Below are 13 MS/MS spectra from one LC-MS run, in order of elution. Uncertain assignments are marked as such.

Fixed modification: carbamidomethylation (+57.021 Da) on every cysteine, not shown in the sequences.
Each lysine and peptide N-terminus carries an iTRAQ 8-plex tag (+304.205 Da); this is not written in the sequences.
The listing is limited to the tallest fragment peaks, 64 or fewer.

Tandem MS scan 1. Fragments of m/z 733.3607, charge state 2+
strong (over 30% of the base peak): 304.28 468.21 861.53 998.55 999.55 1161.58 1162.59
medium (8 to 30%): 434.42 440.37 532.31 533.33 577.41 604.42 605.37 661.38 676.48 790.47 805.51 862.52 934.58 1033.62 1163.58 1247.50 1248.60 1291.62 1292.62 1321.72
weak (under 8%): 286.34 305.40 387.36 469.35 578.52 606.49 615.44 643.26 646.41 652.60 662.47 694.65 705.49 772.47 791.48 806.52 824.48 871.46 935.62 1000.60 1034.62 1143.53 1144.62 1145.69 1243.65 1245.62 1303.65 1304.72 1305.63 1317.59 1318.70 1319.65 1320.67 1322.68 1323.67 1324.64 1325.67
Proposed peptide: YHAEEVEER (high, 99%)
Calculated monoisotopic mass: 1464.7152 Da | Measured neutral mass: 1464.707 Da
Fragment assignments: 998.55 y8+; 861.53 y7+; 468.21 b1+ or b5++; 999.55 y8+ isotope; 304.28 y2+; 605.37 b2+; 532.31 y4+; 790.47 y6+; 661.38 y5+; 934.58 b5+; 440.37 a1+; 862.52 y7+ isotope; 805.51 b4+; 577.41 a2+; 676.48 b3+; 1033.62 b6+; 1291.62 b8+; 1292.62 b8+ isotope; 806.52 b4+ isotope; 662.47 y5+ isotope; 606.49 b2+ isotope; 935.62 b5+ isotope; 791.48 y6+ isotope; 772.47 y6-H2O+; 1034.62 b6+ isotope

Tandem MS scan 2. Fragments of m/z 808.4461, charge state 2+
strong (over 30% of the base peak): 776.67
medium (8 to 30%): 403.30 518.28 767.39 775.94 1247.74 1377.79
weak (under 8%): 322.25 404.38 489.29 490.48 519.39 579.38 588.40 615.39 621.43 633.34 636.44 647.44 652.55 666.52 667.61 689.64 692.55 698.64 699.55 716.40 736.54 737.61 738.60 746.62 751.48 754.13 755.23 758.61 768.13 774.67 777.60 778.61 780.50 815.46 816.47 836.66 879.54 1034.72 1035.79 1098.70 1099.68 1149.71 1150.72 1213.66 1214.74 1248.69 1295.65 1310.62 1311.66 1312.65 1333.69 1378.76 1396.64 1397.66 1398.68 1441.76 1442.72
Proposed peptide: KVM[Oxidation]DDLDR (fairly high, 90%)
Calculated monoisotopic mass: 1614.8861 Da | Measured neutral mass: 1614.878 Da
Fragment assignments: 518.28 y4+; 403.30 y3+; 737.61 b1+; 1098.70 b4+; 1441.76 b7+; 1213.66 b5+; 879.54 y7+; 1442.72 b7+ isotope; 836.66 b2+; 780.50 y6+; 615.39 y5-H2O+; 519.39 y4+ isotope; 1099.68 b4+ isotope; 1214.74 b5+ isotope; 404.38 y3+ isotope; 738.60 b1+ isotope

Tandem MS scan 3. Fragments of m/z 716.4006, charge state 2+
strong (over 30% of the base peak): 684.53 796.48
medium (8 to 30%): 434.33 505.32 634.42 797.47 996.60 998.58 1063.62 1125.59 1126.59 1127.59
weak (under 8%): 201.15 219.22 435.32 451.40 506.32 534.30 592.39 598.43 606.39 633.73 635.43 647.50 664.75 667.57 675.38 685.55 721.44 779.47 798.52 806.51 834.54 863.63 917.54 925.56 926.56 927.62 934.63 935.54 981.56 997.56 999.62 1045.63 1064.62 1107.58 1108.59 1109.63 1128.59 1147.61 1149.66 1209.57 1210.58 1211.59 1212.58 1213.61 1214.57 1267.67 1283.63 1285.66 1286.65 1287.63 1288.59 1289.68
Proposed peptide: EASEIM[Oxidation]K (medium, 80%); else EAELM[Oxidation]SK (very low, 10%)
More than one peptide fits the precursor and some of the fragments.
Measured neutral mass: 1430.787 Da
Fragment assignments, assuming the first: 434.33 b1+; 505.32 b2+; 998.58 y6+; 834.54 b5+; 451.40 y1+; 721.44 b4+; 999.62 y6+ isotope; 927.62 y5+; 435.32 b1+ isotope; 506.32 b2+ isotope; 598.43 y2+; 592.39 b3+

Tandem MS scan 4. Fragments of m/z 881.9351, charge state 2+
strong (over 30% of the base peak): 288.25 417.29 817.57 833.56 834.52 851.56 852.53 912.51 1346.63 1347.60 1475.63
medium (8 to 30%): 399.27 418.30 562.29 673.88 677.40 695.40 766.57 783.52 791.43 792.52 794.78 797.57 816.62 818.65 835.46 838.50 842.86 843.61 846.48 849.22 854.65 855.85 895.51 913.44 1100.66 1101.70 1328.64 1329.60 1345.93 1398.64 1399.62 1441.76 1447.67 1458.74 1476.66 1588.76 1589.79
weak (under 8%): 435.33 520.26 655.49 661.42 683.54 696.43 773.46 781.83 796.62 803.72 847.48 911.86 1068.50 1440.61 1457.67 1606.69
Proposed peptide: TNYNDRYDEIR (high, 99%)
Calculated monoisotopic mass: 1761.8589 Da | Measured neutral mass: 1761.856 Da
Fragment assignments: 851.56 y6+; 912.51 b5+; 1346.63 b8+; 1475.63 b9+; 288.25 y2+; 417.29 y3+; 1347.60 b8+ isotope; 852.53 y6+ isotope; 913.44 b5+ isotope; 1476.66 b9+ isotope; 695.40 y5+; 1329.60 b8-NH3+; 1328.64 b8-H2O+; 1458.74 b9-NH3+; 673.88 b8++; 1589.79 b10+ isotope; 1588.76 b10+; 895.51 b5-NH3+; 399.27 y3-H2O+; 418.30 y3+ isotope; 797.57 b4+; 1447.67 a9+; 677.40 y5-H2O+; 683.54 b3+; 696.43 y5+ isotope; 1457.67 b9-H2O+; 520.26 b2+; 655.49 a3+; 1068.50 b6+

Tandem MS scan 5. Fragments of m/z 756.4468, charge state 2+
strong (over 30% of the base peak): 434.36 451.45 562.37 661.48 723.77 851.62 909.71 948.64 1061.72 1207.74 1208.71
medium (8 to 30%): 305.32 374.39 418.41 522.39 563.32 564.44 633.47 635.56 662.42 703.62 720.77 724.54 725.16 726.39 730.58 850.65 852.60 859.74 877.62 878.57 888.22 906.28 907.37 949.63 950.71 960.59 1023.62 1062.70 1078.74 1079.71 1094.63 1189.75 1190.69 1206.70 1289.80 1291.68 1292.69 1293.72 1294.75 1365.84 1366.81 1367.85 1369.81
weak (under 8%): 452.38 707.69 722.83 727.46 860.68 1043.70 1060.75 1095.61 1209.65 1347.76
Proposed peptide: EQVSEAIK (fairly high, 90%); else EQVSEALK (very low, 5%)
The sequence fits with Ile and with Leu.
Calculated monoisotopic mass: 1510.8816 Da | Measured neutral mass: 1510.879 Da
Fragment assignments, assuming the first: 451.45 y1+; 1061.72 b7+; 434.36 b1+; 562.37 b2+; 851.62 y5+; 948.64 b6+; 661.48 b3+; 1078.74 y7+; 1062.70 b7+ isotope; 635.56 y3+; 877.62 b5+; 633.47 a3+; 950.71 y6+; 1079.71 y7+ isotope; 949.63 b6+ isotope; 730.58 b4-H2O+; 564.44 y2+; 852.60 y5+ isotope; 662.42 b3+ isotope; 878.57 b5+ isotope; 563.32 b2+ isotope; 452.38 y1+ isotope; 1060.75 y7-H2O+; 1043.70 b7-H2O+

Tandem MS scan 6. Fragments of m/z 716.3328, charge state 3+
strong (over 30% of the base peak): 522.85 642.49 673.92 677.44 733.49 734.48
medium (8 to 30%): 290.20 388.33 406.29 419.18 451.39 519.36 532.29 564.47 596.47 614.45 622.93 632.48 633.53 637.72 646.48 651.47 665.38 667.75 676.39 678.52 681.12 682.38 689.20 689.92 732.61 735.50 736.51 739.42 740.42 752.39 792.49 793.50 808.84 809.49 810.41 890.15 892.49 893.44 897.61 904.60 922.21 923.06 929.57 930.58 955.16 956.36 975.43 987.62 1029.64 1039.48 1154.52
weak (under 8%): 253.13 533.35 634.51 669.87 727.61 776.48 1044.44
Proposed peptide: TLLCHDM[Oxidation]M[Oxidation]GGYLEDR (high, 99%)
Calculated monoisotopic mass: 2145.9800 Da | Measured neutral mass: 2145.977 Da
Fragment assignments: 522.85 b6++; 809.49 y7+; 632.48 b3+; 792.49 b4+; 290.20 y2+; 929.57 b5+ or b13++; 956.36 y8+; 596.47 b7++; 519.36 b2+; 810.41 y7+ isotope; 419.18 y3+; 752.39 y6+; 633.53 b3+ isotope; 406.29 b1+; 614.45 b3-H2O+; 793.50 b4+ isotope; 532.29 y4+; 1044.44 b6+

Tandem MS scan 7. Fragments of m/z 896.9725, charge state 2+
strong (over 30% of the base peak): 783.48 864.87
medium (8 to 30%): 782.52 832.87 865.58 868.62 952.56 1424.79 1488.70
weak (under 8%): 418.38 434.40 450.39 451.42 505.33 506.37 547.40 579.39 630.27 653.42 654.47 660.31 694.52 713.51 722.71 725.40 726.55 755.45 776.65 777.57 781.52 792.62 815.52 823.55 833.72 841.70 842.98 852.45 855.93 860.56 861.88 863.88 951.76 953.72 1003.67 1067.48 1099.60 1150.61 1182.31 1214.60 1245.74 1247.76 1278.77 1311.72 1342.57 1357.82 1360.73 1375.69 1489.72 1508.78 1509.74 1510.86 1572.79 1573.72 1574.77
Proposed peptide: LEM[Oxidation]M[Oxidation]PEFQK (low, 45%); else IEM[Oxidation]M[Oxidation]PEFQK (low, 45%)
The sequence fits with Ile and with Leu.
Measured neutral mass: 1791.930 Da
Fragment assignments, assuming the first: 952.56 y5+; 451.42 y1+; 547.40 b2+; 434.40 y1-NH3+; 1342.57 b8+; 694.52 b3+; 1375.69 y8+; 418.38 b1+; 726.55 y3+; 579.39 y2+; 823.55 b4-H2O+; 1067.48 b6+; 1214.60 b7+; 953.72 y5+ isotope

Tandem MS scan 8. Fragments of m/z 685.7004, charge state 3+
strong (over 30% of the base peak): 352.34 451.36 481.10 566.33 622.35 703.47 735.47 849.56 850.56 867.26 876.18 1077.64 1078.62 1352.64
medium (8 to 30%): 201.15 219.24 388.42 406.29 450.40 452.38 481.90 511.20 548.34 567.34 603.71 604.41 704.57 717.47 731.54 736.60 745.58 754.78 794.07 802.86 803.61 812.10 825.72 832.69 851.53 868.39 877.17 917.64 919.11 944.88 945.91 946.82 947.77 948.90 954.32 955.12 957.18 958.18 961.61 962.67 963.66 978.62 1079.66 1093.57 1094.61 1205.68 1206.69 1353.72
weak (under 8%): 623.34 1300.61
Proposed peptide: TSELNLDQFHDK (high, 99%)
Calculated monoisotopic mass: 2054.0894 Da | Measured neutral mass: 2054.079 Da
Fragment assignments: 451.36 y1+; 566.33 y2+; 703.47 y3+; 1077.64 b7+; 849.56 b5+; 850.56 y4+; 352.34 y3++; 622.35 b3+; 1078.62 b7+ isotope; 735.47 b4+; 1352.64 b9+; 802.86 b11++; 1205.68 b8+; 962.67 b6+; 745.58 b10++; 548.34 y2-H2O+; 704.57 y3+ isotope; 567.34 y2+ isotope; 452.38 y1+ isotope; 717.47 y9++ or b4-H2O+; 851.53 y4+ isotope; 1093.57 y6+; 736.60 b4+ isotope; 825.72 y11++; 1353.72 b9+ isotope; 603.71 b8++ or y7++; 963.66 b6+ isotope; 1094.61 y6+ isotope; 406.29 b1+; 978.62 y5+; 794.07 b11-H2O++; 623.34 b3+ isotope

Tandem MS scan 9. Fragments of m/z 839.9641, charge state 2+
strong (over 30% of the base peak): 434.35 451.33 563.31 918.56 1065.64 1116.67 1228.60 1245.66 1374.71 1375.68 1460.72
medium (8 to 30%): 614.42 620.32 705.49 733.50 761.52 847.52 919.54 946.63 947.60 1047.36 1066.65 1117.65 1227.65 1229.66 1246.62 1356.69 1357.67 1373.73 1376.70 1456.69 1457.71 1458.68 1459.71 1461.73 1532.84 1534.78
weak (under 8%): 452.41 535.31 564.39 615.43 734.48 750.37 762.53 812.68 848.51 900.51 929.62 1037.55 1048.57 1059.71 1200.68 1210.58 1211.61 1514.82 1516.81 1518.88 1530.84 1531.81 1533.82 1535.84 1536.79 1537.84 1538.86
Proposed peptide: EEGLNAFYK (high, 99%)
Calculated monoisotopic mass: 1677.9187 Da | Measured neutral mass: 1677.914 Da
Fragment assignments: 1065.64 b7+; 1245.66 y8+; 918.56 b6+; 434.35 b1+; 1116.67 y7+; 451.33 y1+; 1228.60 b8+; 563.31 b2+; 614.42 y2+; 1246.62 y8+ isotope; 946.63 y5+; 761.52 y3+; 733.50 b4+; 847.52 b5+; 1229.66 b8+ isotope; 620.32 b3+; 1066.65 b7+ isotope; 1117.65 y7+ isotope; 705.49 a4+; 919.54 b6+ isotope; 1227.65 y8-H2O+; 947.60 y5+ isotope; 848.51 b5+ isotope; 762.53 y3+ isotope; 1037.55 a7+; 564.39 b2+ isotope; 1059.71 y6+; 734.48 b4+ isotope; 615.43 y2+ isotope; 452.41 y1+ isotope; 1210.58 b8-H2O+; 535.31 a2+; 929.62 y5-NH3+; 900.51 b6-H2O+; 1200.68 a8+

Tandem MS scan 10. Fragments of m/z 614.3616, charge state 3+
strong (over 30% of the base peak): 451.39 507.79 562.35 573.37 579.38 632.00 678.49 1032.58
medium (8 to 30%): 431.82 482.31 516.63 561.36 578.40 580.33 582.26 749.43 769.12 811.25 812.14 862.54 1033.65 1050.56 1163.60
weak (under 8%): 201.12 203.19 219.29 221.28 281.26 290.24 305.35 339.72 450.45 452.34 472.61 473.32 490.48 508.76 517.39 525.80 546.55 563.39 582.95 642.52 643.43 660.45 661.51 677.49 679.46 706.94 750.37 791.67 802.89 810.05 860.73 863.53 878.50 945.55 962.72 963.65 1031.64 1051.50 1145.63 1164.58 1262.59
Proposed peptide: SVEEITSLVQK (high, 99%)
Calculated monoisotopic mass: 1840.0767 Da | Measured neutral mass: 1840.063 Da
Fragment assignments: 579.38 y2+; 573.37 b8-H2O++; 678.49 y3+; 451.39 y1+; 562.35 y2-NH3+; 1032.58 b7-H2O+; 632.00 b9++; 482.31 b6++; 862.54 b5+; 582.26 b8++; 431.82 b5++; 561.36 y2-H2O+; 1163.60 b8+; 749.43 b4+; 1050.56 b7+; 580.33 y2+ isotope; 1033.65 b7-H2O+ isotope; 963.65 b6+; 679.46 y3+ isotope; 791.67 y4+; 339.72 y3++; 563.39 y2-NH3+ isotope; 1145.63 b8-H2O+; 290.24 y2++; 878.50 y5+; 660.45 y3-H2O+; 490.48 y6++; 1164.58 b8+ isotope; 452.34 y1+ isotope; 945.55 b6-H2O+; 863.53 b5+ isotope; 750.37 b4+ isotope; 525.80 b7++; 1051.50 b7+ isotope

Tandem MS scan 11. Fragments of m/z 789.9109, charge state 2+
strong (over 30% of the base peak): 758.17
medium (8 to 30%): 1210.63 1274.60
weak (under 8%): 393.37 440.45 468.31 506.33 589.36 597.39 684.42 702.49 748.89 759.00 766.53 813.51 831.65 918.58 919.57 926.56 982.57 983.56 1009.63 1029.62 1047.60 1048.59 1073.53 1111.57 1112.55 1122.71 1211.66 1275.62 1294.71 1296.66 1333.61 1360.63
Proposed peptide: YESELM[Oxidation]IFAR (fairly high, 90%)
Calculated monoisotopic mass: 1577.8066 Da | Measured neutral mass: 1577.807 Da
Fragment assignments: 1111.57 y9+; 597.39 b2+; 982.57 y8+; 468.31 b1+; 813.51 b4+; 1112.55 y9+ isotope; 1073.53 b6+; 926.56 b5+; 506.33 y4+; 684.42 b3+; 983.56 y8+ isotope

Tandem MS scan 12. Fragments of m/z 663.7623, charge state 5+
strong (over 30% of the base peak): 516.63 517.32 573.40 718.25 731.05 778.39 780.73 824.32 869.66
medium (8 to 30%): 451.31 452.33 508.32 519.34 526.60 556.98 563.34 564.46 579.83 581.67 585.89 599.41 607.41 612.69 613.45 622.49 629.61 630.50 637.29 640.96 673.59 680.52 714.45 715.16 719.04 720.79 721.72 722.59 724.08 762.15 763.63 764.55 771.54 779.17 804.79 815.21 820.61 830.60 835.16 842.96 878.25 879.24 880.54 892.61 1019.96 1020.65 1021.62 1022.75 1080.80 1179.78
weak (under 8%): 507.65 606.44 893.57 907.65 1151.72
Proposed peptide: KEEVADFQLSVDSLLENNSHK (high, 99%)
Calculated monoisotopic mass: 3313.7922 Da | Measured neutral mass: 3313.775 Da
Fragment assignments: 573.40 y7++; 731.05 y10++; 516.63 y6++; 778.39 b8++; 869.66 b10-H2O++; 824.32 y12++; 780.73 y11++; 835.16 b9++; 451.31 y1+; 880.54 y13++; 771.54 y4-H2O+ or y11-H2O++; 640.96 b6++; 714.45 b7++; 1151.72 y18-H2O++

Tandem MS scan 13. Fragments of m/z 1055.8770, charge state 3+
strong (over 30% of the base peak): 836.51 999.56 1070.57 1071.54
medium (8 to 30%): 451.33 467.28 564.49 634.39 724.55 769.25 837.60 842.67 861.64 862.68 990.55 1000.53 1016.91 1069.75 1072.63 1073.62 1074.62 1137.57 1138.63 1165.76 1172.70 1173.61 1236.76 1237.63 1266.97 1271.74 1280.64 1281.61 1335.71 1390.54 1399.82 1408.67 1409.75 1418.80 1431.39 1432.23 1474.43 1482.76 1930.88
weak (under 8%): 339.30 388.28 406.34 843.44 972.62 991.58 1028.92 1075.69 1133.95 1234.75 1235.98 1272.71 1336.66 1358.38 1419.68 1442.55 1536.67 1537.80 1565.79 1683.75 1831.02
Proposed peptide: TLDSDYAPLQQFFVVM[Oxidation]EHCLK (high, 99%)
Calculated monoisotopic mass: 3164.6136 Da | Measured neutral mass: 3164.609 Da
Fragment assignments: 1070.57 b7+; 1071.54 b7+ isotope; 836.51 b5+; 999.56 b6+; 634.39 b3+; 861.64 y4+; 1236.76 y7+; 724.55 y3+; 451.33 y1+; 842.67 b12++; 1280.64 b9+; 1000.53 b6+ isotope; 1237.63 y7+ isotope; 990.55 y5+; 1408.67 b10+; 1266.97 y18++; 837.60 b5+ isotope; 1409.75 b10+ isotope; 1137.57 y6+; 1482.76 y9+; 1165.76 y16++; 769.25 b11++; 1281.61 b9+ isotope; 564.49 y2+; 1335.71 y8+; 1138.63 y6+ isotope; 862.68 y4+ isotope; 1358.38 b20++; 991.58 y5+ isotope; 1336.66 y8+ isotope; 1536.67 b11+; 1537.80 b11+ isotope; 972.62 y5-H2O+; 406.34 b1+; 1683.75 b12+; 1831.02 b13+

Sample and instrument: Species sampled: Rattus rattus. Experimental condition: material: INS-1E insulinoma cells; strain: INS-1E. Digestion protease: trypsin. Fragmentation by CID; spectra measured on LTQ Orbitrap Velos. Fragment masses are of low resolution, good to about 0.5 m/z.